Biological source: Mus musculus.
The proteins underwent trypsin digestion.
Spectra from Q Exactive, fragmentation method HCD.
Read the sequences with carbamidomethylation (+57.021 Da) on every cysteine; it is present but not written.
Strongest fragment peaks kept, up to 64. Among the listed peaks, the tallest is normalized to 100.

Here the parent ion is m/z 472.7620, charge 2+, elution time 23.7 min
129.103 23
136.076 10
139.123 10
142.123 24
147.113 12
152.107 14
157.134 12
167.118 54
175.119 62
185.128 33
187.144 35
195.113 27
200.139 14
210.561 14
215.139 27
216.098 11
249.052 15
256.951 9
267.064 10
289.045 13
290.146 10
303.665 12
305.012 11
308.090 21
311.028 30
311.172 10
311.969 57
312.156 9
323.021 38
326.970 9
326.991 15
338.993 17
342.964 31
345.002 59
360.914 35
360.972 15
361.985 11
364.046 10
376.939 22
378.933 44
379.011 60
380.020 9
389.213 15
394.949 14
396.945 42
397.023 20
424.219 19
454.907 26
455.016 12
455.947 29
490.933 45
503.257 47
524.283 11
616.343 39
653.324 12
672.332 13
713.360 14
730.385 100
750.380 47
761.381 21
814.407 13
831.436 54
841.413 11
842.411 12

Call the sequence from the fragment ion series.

A precursor at m/z 472.7620 with charge 2+ means a neutral mass of 943.509 Da.

The y-ion series, read from the C-terminus, with a start of 19.018 (water plus a proton):
y1 175.119: +156.101 = R
y2 290.146: +115.027 = D
y3 389.213: +99.067 = V
y4 503.257: +114.044 = N
y5 616.343: +113.086 = L/I
y6 730.385: +114.042 = N
y7 831.436: +101.051 = T
MH+ - last y ion: 113.08 = L/I

Spectrum assigned to LTNLNVDR (calc. 943.509 Da). The ladders do not distinguish L from I.

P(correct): 99%
Explained peaks:
m/z 175.119: y1
m/z 290.146: y2
m/z 389.213: y3
m/z 503.257: y4
m/z 616.343: y5
m/z 730.385: y6
m/z 831.436: y7
m/z 215.139: b2
m/z 713.360: y6-NH3
m/z 814.407: y7-NH3
m/z 311.172: b3-H2O
m/z 312.156: b3-NH3
m/z 187.144: a2